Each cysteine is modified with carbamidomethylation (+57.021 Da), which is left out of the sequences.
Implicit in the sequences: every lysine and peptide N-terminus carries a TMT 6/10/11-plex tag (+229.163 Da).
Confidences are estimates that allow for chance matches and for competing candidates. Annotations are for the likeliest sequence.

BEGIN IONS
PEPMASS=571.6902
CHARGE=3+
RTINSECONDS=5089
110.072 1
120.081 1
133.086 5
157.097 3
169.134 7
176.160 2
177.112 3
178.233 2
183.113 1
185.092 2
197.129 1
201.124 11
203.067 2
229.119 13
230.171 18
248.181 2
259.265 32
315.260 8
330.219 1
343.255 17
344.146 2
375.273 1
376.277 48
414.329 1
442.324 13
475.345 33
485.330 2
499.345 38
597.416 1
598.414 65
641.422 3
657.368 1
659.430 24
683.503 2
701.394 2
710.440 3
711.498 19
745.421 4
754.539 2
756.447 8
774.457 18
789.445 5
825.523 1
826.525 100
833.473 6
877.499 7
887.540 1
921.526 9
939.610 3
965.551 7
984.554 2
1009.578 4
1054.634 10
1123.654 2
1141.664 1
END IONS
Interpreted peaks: 376.277 is y1, 475.345 is y2, 659.430 is y4, 330.219 is y4++, 774.457 is y5, 887.540 is y6, 343.255 is b1, 442.324 is b2, 499.345 is b3, 598.414 is b4, 711.498 is b5, 826.525 is b6, 939.610 is b7, 1054.634 is b8, 1141.664 is b9, 641.422 is y4-H2O, 756.447 is y5-H2O, 984.554 is y7-H2O, 1123.654 is b9-H2O, 315.260 is a1, 414.329 is a2, 683.503 is a5, 157.097 is VG internal, 169.134 is PV-CO internal, 185.092 is SP internal, 197.129 is PV internal, 201.124 is LD-CO internal, 203.067 is DS internal, 229.119 is LD internal, 344.146 is DID internal, 230.171 is intact tag
Putative peptide: IVGVLDIDSPVK (confidence 99%)
Modified residues: only the fixed ones
Molecular formula: C73[13C]8H139N15[15N]2O22
Monoisotopic mass: 1712.0490 Da
Matched intensity: 82%
Bond coverage: 11 of 11
Protein match: Protein YtsP (ytsP, O34553)
Residues: 128-139
Protein's organism: Bacillus subtilis

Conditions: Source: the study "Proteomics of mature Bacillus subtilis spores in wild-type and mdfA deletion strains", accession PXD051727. Taxon: Bacillus subtilis PY79. Recorded for this sample: strain: PY79; material: mature spores; extract: high pH reversed-phase peptide fraction; fraction: 5. Protease used: trypsin. These spectra were measured on Orbitrap Fusion.